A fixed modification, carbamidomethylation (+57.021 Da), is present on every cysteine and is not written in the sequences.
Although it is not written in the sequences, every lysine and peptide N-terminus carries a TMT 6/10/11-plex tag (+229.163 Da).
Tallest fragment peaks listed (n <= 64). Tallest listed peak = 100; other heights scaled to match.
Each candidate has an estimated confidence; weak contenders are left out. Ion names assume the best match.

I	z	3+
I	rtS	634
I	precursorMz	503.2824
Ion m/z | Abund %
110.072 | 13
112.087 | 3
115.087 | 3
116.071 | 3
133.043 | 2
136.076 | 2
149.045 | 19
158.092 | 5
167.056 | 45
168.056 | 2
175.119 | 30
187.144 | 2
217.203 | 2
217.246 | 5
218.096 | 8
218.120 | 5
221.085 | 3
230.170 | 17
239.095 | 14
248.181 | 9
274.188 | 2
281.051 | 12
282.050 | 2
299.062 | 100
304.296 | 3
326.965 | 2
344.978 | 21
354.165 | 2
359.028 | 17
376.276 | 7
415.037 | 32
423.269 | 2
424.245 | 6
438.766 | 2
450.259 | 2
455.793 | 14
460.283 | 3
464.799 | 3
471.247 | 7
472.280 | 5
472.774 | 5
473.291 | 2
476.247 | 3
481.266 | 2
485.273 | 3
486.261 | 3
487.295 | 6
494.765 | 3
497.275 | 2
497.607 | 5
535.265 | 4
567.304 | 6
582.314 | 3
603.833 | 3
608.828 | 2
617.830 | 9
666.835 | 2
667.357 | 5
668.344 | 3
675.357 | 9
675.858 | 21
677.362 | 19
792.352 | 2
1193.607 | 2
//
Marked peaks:
y1 175.12
y2 274.19
y4 535.27
b4++ 487.30
b5++ 567.30
b6++ 617.83
b7++ 667.36
y1-NH3 158.09
b6-H2O++ 608.83
prec-H2O+++ 497.28
prec-NH3+++ 497.61
immonium R-NH3 112.09
immonium C(cam) 133.04
cleaved tag 230.17
Plausible peptides:
- QKEECTVR | 0.90
Calculated mass: 1506.8230 Da
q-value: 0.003

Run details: Sample from Rattus norvegicus. Sample details: material: adenohypophysis; multiplexed conditions: negative control and GnRH (gonadorelin) treated. The protease here was trypsin. Fragmentation was carried out by HCD, with Q Exactive HF as the instrument.